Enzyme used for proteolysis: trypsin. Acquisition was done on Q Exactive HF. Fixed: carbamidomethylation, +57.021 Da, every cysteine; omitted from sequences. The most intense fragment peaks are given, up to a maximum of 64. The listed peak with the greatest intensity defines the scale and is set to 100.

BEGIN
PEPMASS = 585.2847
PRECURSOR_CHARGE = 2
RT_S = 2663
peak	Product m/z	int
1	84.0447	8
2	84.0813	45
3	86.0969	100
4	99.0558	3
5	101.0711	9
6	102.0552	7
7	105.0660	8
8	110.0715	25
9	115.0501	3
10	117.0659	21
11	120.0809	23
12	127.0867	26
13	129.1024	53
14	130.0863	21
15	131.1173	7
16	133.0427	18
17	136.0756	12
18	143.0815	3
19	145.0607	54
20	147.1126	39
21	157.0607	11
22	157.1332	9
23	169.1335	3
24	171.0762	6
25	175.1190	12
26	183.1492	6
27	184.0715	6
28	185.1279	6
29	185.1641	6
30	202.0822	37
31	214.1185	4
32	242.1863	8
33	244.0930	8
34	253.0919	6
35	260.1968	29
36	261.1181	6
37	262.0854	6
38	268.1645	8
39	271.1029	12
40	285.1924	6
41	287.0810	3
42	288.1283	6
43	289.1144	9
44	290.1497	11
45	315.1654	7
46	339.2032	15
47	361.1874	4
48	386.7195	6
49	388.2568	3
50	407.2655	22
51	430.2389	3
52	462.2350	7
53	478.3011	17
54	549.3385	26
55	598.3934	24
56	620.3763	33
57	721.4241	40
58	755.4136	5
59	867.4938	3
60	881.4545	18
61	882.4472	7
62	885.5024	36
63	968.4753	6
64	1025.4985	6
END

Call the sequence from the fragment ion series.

At charge 2+, a precursor m/z of 585.2847 gives a neutral mass of 1168.555 Da.

From the C-terminus, the y series, with water plus one proton (19.018) as its origin:
y1 147.1126: +128.0948 = K
y2 260.1968: +113.0842 = L/I
y3 407.2655: +147.0687 = F
y4 478.3011: +71.0356 = A
y5 549.3385: +71.0374 = A
y6 620.3763: +71.0378 = A
y7 721.4241: +101.0478 = T
y8 881.4545: +160.0304 = C(+57.02)
y10 1025.4985: +144.0440 = a mass that would fit G + S
Gap between the last y ion and the whole peptide (MH+): 144.06 = a mass that would fit G + S

b ladder from the N-terminus, baseline proton = 1.007:
b2 145.0607: +144.0534 = a mass that would fit G + S
b3 202.0822: +57.0215 = G
b4 289.1144: +87.0322 = S

The steps fix [144.0534]GSCTAAAFLK, where a mass stands for residues that they leave open. Leu and Ile weigh the same, so both are written L.

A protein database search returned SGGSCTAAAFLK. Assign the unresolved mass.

Gap 144.0534 -> SG (144.053)
Its calculated mass is 1168.555 Da, and the precursor gives 1168.555.

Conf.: very high
Marked peaks: y1 = 147.1126, y2 = 260.1968, y3 = 407.2655, y4 = 478.3011, y5 = 549.3385, y6 = 620.3763, y7 = 721.4241, y8 = 881.4545, y10 = 1025.4985, b2 = 145.0607, b3 = 202.0822, b4 = 289.1144, y1-H2O = 129.1024, y1-NH3 = 130.0863, y2-H2O = 242.1863, b3-H2O = 184.0715, b4-H2O = 271.1029, a2 = 117.0659, a4 = 261.1181, int GG = 115.0501, int AA = 143.0815, int AAA = 214.1185, int CT = 262.0854, int AAF = 290.1497, int TAAA = 315.1654, int AAAF = 361.1874, K-NH3 immonium = 84.0813, L/I immonium = 86.0969, F immonium = 120.0809, C(cam) immonium = 133.0427